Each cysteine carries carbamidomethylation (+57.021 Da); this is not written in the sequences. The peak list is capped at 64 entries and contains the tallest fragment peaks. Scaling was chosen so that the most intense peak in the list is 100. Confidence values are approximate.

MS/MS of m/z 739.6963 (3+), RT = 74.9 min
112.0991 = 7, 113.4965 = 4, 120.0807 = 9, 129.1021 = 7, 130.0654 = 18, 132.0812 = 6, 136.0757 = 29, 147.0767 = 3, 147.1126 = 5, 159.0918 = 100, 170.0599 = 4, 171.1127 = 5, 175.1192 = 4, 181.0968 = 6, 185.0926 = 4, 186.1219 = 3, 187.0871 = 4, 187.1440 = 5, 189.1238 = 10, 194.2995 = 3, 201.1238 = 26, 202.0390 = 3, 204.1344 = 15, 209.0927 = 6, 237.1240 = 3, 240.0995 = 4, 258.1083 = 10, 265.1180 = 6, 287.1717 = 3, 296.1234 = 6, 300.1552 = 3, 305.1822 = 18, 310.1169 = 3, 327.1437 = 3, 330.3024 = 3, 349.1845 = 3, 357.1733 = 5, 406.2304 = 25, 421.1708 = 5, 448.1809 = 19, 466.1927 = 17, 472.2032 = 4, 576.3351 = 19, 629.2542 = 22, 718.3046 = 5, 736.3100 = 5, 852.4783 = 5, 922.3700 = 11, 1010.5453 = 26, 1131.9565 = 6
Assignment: EPSSTYAADVWGTLYGLTTGK [90%]
Molecular formula: C100H149N23O34
Precursor mass error: +1.5 ppm
Explained intensity: 62%
Cleavages seen: 9 of 20
Source protein: Peptidase M16 domain-containing protein (TPE_0593, S6A825)
Residues: 293-313
Observed mass: 2216.067 Da
Assignments: 147.1126 is y1, 204.1344 is y2, 305.1822 is y3, 406.2304 is y4, 576.3351 is y6, 852.4783 is y8, 1010.5453 is y10, 736.3100 is b7, 922.3700 is b9, 129.1021 is y1-H2O, 186.1219 is y2-H2O, 287.1717 is y3-H2O, 209.0927 is b2-H2O, 296.1234 is b3-H2O, 718.3046 is b7-H2O, 171.1127 is GL internal, 185.0926 is PS internal, 237.1240 is TY-CO internal, 258.1083 is AAD internal, 265.1180 is TY internal, 357.1733 is AADV internal, 421.1708 is YAAD internal, 136.0757 is immonium Y, 159.0918 is immonium W

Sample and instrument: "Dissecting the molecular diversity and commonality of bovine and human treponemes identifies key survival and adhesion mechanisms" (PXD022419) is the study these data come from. The sample: organism: Treponema pedis; material: cell pellet. The peptides result from digestion with trypsin. Note that the instrument was Q Exactive.